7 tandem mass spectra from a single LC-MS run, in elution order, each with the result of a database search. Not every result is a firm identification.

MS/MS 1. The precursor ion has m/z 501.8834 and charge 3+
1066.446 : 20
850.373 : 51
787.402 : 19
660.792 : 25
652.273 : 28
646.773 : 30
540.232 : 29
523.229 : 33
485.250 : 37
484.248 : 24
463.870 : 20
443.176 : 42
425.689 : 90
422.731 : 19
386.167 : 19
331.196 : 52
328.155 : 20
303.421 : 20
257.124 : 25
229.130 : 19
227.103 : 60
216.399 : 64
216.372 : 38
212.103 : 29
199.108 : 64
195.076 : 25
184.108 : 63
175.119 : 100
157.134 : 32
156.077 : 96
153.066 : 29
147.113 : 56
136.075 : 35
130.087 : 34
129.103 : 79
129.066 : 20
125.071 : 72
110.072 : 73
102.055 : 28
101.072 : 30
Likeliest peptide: NPPETDPTEHTEH
Chance of being right: 0.99
Peak annotations:
| m/z | ion |
|---|---|
| 102.06 | immonium E |
| 110.07 | immonium H |
| 156.08 | y1 |
| 184.11 | a2 |
| 195.08 | b2-NH3 |
| 212.10 | b2 |
| 386.17 | y3 |
| 425.69 | y7^2 |
| 443.18 | PETD internal |
| 463.87 | y12^3 |
| 523.23 | y4 |
| 540.23 | PPETD internal |
| 646.77 | y11^2 |
| 652.27 | y5 |
| 850.37 | y7 |
| 1066.45 | y9 |

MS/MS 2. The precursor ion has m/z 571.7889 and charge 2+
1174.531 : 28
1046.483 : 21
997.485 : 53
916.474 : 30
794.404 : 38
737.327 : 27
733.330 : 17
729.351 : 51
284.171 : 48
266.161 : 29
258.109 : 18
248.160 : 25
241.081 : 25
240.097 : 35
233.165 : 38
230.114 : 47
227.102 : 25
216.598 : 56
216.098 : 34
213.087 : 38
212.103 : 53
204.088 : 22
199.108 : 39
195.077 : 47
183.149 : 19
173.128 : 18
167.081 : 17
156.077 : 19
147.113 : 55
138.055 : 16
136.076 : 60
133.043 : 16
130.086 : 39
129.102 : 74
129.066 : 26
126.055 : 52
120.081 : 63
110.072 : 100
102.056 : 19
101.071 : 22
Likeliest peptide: PEGSIDNSPVK
Chance of being right: 0.55
Peak annotations:
| m/z | ion |
|---|---|
| 102.06 | immonium E |
| 129.10 | y1-H2O |
| 130.09 | y1-NH3 |
| 147.11 | y1 |
| 199.11 | a2 |
| 227.10 | b2 |
| 916.47 | y9 |

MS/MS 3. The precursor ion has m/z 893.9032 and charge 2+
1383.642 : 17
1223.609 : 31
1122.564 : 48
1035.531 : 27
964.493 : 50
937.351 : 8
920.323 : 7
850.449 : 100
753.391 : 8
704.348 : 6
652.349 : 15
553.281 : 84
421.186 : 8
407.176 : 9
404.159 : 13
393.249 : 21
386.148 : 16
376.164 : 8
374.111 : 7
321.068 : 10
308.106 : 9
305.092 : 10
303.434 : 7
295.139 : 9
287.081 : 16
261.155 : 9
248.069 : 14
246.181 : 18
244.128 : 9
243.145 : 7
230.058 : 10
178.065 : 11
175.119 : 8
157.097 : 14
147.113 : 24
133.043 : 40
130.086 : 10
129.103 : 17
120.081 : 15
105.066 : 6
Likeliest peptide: VGSC[+57.0215]C[+57.0215]TSANPTVC[+57.0215]FVK
Chance of being right: 0.99
Peak annotations:
| m/z | ion |
|---|---|
| 120.08 | immonium F |
| 129.10 | a2 |
| 130.09 | y1-NH3 |
| 133.04 | immonium C(cam) |
| 147.11 | y1 |
| 157.10 | b2 |
| 230.06 | SC[+57.0215]-H2O internal |
| 244.13 | b3 |
| 246.18 | y2 |
| 248.07 | SC[+57.0215] internal |
| 287.08 | GSC[+57.0215]-H2O internal |
| 305.09 | GSC[+57.0215] internal |
| 308.11 | C[+57.0215]F internal |
| 321.07 | C[+57.0215]C[+57.0215] internal |
| 376.16 | a4 |
| 386.15 | b4-H2O |
| 393.25 | y3 |
| 404.16 | b4 |
| 407.18 | VC[+57.0215]F internal |
| 553.28 | y4 |
| 652.35 | y5 |
| 704.35 | PTVC[+57.0215]FV internal |
| 753.39 | y6 |
| 850.45 | y7 |
| 920.32 | b9-NH3 |
| 937.35 | b9 |
| 964.49 | y8 |
| 1035.53 | y9 |
| 1122.56 | y10 |
| 1223.61 | y11 |
| 1383.64 | y12 |

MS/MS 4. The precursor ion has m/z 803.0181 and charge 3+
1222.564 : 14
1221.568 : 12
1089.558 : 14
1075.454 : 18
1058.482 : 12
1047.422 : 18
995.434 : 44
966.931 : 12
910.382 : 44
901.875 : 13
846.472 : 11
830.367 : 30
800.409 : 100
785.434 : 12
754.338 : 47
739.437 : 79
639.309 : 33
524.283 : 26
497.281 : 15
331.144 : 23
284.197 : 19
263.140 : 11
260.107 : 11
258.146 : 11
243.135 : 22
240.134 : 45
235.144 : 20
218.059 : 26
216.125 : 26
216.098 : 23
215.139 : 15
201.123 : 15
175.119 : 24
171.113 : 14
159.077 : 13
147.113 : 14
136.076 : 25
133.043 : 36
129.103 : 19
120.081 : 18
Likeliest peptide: GTVC[+57.0215]GLC[+57.0215]GNFDDQTKN[+0.9840]DFTTR
Chance of being right: 0.98
Peak annotations:
| m/z | ion |
|---|---|
| 120.08 | immonium F |
| 133.04 | immonium C(cam) |
| 159.08 | b2 |
| 175.12 | y1 |
| 240.13 | b3-H2O |
| 258.15 | b3 |
| 331.14 | C[+57.0215]GL internal |
| 524.28 | y4 |
| 639.31 | y5 |
| 754.34 | y6 |
| 830.37 | y14^2 |
| 901.88 | y15-NH3^2 |
| 910.38 | y15^2 |
| 966.93 | y16^2 |
| 995.43 | y17^2 |
| 1075.45 | y18^2 |

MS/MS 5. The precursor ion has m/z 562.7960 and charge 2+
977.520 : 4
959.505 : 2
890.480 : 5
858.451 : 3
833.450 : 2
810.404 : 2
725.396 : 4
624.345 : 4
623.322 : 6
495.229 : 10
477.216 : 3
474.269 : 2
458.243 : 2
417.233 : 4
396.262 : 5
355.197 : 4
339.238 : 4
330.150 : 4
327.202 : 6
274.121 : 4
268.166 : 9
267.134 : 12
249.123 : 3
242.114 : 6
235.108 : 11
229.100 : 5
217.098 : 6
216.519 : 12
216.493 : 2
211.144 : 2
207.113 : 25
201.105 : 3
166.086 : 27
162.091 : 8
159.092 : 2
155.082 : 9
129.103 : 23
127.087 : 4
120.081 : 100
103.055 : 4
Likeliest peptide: FSGPLKPMTF
Chance of being right: 0.99
Peak annotations:
| m/z | ion |
|---|---|
| 120.08 | immonium F |
| 127.09 | GP-CO internal |
| 155.08 | GP internal |
| 166.09 | y1 |
| 201.11 | PM-CO internal |
| 207.11 | a2 |
| 211.14 | PL internal |
| 217.10 | b2-H2O |
| 229.10 | PM internal |
| 235.11 | b2 |
| 242.11 | SGP internal |
| 249.12 | y2-H2O |
| 267.13 | y2 |
| 268.17 | GPL internal |
| 274.12 | b3-H2O |
| 330.15 | PMT internal |
| 339.24 | PLK internal |
| 355.20 | SGPL internal |
| 396.26 | GPLK internal |
| 417.23 | y7^2 |
| 458.24 | KPMT internal |
| 477.22 | y4-H2O |
| 495.23 | y4 |
| 623.32 | y5 |
| 858.45 | b8 |
| 890.48 | y8 |
| 959.51 | b9 |
| 977.52 | y9 |

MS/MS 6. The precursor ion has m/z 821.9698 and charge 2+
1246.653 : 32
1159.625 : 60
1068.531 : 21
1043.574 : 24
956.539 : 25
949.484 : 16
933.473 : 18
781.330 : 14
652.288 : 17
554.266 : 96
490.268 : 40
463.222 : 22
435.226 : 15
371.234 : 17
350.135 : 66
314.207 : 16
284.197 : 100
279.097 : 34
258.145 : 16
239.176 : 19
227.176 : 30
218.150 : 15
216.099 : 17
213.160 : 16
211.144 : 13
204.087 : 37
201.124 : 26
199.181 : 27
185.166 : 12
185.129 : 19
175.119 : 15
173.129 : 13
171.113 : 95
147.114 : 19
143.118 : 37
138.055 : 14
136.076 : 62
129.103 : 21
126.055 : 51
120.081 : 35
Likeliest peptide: AVLLSPILN[+203.0794]ATEAK
Chance of being right: 0.75
Close rivals: AVLLSPILNAT[+203.0794]EAK [0.10]
Same sequence; the site is what is uncertain.
Peak annotations (best match):
| m/z | ion |
|---|---|
| 129.10 | y1-H2O |
| 143.12 | a2 |
| 147.11 | y1 |
| 171.11 | b2 |
| 201.12 | y2-NH3 |
| 218.15 | y2 |
| 284.20 | b3 |
| 314.21 | LLS internal |
| 949.48 | y7 |
| 1159.63 | y9 |
| 1246.65 | y10 |

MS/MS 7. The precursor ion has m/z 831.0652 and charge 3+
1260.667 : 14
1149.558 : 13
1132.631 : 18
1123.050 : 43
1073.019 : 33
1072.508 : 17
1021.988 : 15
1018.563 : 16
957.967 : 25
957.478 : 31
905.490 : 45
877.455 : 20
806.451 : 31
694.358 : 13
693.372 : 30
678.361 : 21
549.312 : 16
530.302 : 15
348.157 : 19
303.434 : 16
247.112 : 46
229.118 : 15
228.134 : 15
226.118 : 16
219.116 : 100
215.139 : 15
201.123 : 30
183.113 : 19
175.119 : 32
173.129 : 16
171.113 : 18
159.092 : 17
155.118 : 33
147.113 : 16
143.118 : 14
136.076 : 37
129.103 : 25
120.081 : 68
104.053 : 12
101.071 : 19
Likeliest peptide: no peptide assigned

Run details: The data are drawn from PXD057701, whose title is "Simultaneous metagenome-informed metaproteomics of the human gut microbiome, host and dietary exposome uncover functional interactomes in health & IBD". Species listed for the study: Homo sapiens and Mus musculus. Cleavage enzyme: trypsin. Frag. method: HCD.